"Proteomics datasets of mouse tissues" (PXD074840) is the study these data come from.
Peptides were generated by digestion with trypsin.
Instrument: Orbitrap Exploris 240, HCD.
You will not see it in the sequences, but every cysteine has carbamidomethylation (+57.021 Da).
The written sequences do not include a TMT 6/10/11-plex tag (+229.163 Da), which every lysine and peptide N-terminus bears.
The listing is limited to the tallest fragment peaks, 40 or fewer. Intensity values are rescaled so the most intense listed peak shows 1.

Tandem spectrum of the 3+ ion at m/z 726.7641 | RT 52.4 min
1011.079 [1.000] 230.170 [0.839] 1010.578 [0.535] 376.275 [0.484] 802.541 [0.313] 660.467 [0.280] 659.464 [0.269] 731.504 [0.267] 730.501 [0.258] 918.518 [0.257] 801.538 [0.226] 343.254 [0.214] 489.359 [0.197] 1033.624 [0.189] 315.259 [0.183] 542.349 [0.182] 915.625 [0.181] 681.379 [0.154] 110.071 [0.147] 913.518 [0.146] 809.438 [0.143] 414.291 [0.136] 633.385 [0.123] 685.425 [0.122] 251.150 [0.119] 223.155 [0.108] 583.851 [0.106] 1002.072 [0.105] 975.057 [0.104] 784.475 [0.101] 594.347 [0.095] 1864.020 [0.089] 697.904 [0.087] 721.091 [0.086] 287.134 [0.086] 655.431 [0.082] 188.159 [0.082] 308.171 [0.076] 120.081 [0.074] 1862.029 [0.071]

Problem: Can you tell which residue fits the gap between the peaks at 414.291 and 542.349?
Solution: The step is 128.058; glutamine (Q) has residue mass 128.059 and matches it.

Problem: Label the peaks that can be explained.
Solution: 230.17 intact tag | 376.28 y1 | 918.52 y12++ | 343.25 b1 | 315.26 a1 | 542.35 b3 | 681.38 y4 | 913.52 b6 | 809.44 y5 | 414.29 b2 | 633.39 y7++ | 685.43 b8++ | 583.85 y6++ | 784.48 b5 | 594.35 y3 | 697.90 y8++ | 721.09 precursor-NH3+++ | 655.43 b4

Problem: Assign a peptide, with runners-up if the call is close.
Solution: IAQLEEVKQSSMK
Estimated probability: 99%